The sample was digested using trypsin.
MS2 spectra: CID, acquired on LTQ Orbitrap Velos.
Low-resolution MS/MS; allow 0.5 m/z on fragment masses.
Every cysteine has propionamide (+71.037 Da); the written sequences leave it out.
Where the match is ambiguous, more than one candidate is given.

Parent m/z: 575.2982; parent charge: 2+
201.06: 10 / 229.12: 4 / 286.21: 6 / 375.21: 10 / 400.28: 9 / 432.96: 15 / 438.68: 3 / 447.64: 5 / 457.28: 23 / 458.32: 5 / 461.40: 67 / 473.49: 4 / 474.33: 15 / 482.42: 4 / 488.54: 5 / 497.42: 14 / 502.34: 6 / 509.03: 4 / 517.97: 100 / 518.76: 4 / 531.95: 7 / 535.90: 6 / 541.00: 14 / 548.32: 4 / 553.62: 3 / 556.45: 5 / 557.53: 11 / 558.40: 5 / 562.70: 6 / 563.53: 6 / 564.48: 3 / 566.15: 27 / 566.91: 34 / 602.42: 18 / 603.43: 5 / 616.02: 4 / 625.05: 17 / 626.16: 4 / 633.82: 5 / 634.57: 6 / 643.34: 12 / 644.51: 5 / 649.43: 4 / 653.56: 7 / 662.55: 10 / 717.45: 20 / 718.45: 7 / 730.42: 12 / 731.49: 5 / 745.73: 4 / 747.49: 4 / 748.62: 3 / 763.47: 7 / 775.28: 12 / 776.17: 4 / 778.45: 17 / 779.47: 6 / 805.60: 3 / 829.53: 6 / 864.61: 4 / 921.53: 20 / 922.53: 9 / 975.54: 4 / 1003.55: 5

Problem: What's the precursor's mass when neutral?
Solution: The neutral mass is 1148.582 Da, from (m/z − 1.00728) × 2.

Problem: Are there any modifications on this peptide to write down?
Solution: No.

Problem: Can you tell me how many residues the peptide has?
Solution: 10 residues.

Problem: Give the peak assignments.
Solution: 375.21 is y3, 474.33 is y4, 602.42 is y5, 717.45 is y6, 864.61 is y7, 432.96 is y7²⁺, 921.53 is y8, 461.40 is y8²⁺, 517.97 is y9²⁺, 229.12 is b2, 548.32 is b5, 975.54 is b9, 457.28 is y4-NH3, 829.53 is b8-NH3, 201.06 is a2, 747.49 is a7, 566.15 is prec-H2O²⁺, 458.32 is y4-NH3+i, 603.43 is y5+i, 718.45 is y6+i, 922.53 is y8+i

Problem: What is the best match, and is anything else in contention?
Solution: DLGFDKVAER
How sure: near certain, 99%